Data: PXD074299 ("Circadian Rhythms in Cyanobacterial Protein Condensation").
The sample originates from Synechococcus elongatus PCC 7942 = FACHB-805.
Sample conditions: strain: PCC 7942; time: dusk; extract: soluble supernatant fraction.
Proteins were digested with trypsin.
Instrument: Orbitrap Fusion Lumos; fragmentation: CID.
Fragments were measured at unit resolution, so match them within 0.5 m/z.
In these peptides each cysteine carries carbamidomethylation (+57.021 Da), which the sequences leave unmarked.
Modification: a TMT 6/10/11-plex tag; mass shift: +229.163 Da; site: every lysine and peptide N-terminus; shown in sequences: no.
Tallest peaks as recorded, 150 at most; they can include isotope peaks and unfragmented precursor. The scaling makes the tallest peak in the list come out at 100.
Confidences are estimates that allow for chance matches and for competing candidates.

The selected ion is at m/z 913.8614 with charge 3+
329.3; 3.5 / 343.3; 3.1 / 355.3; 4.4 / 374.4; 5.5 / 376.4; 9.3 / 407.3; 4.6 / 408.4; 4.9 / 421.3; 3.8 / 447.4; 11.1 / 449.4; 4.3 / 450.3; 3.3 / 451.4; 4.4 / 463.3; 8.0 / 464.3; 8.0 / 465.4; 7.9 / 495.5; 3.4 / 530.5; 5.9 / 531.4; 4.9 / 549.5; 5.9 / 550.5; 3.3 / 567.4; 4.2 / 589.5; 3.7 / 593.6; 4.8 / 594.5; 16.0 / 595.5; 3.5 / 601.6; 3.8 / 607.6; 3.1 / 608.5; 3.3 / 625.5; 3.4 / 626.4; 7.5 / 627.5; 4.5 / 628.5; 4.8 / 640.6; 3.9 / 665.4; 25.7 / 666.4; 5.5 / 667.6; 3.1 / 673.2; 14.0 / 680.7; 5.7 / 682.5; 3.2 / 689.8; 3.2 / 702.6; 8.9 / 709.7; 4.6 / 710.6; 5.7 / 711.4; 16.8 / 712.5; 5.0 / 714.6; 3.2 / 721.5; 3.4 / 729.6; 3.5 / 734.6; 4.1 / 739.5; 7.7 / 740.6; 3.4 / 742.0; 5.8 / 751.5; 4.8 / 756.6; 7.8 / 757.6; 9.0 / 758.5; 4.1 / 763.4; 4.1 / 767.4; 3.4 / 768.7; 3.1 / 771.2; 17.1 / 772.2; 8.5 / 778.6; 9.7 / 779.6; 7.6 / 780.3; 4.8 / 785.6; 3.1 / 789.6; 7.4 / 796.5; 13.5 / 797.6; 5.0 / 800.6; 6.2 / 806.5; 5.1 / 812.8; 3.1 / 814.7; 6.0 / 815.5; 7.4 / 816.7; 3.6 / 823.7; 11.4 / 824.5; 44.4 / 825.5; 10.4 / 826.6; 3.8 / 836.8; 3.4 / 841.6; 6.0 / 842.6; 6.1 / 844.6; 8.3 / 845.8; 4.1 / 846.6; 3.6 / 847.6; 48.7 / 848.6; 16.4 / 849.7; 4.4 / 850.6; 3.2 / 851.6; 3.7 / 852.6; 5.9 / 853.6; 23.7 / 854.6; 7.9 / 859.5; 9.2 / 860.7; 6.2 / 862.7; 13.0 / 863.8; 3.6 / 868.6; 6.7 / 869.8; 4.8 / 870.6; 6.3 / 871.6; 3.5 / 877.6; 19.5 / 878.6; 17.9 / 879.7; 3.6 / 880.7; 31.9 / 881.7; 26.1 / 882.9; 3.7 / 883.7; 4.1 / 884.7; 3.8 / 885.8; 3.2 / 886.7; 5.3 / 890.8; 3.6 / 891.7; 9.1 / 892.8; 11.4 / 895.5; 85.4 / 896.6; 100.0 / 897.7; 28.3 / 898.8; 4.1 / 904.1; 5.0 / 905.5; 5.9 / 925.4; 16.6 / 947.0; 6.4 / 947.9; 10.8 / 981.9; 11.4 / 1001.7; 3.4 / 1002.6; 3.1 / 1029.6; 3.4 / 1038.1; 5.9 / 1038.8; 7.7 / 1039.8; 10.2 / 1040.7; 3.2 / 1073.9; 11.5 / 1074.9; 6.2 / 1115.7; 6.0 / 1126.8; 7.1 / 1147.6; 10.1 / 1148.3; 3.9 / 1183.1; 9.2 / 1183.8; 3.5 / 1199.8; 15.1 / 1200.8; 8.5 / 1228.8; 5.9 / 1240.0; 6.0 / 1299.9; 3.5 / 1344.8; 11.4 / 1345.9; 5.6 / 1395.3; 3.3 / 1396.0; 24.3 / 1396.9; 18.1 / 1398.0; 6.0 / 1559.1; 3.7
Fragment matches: [(376.4, "y1+"), (447.4, "y2+"), (594.5, "y3+"), (665.4, "y4+"), (778.6, "y5+"), (891.7, "y6+"), (1344.8, "y10+"), (673.2, "y10++"), (771.2, "y12++"), (343.3, "b1+"), (734.6, "b4+"), (847.6, "b5+"), (1001.7, "b7+"), (1199.8, "b9+"), (1396.0, "b11+"), (925.4, "b15++"), (981.9, "b16++"), (1073.9, "b18++"), (1147.6, "b19++"), (1183.1, "b20++"), (595.5, "y3+ 13C"), (666.4, "y4+ 13C"), (848.6, "b5+ 13C"), (1200.8, "b9+ 13C"), (1345.9, "y10+ 13C"), (1396.9, "b11+ 13C")]
Putative IDs:
1) LM[+15.9949]LMIPGPTPVPEQVLLAM[+15.9949]AK | 55%
2) LMLM[+15.9949]IPGPTPVPEQVLLAM[+15.9949]AK | 35%
Protein's organism: Synechococcus elongatus; Neutral mass: 2738.562 Da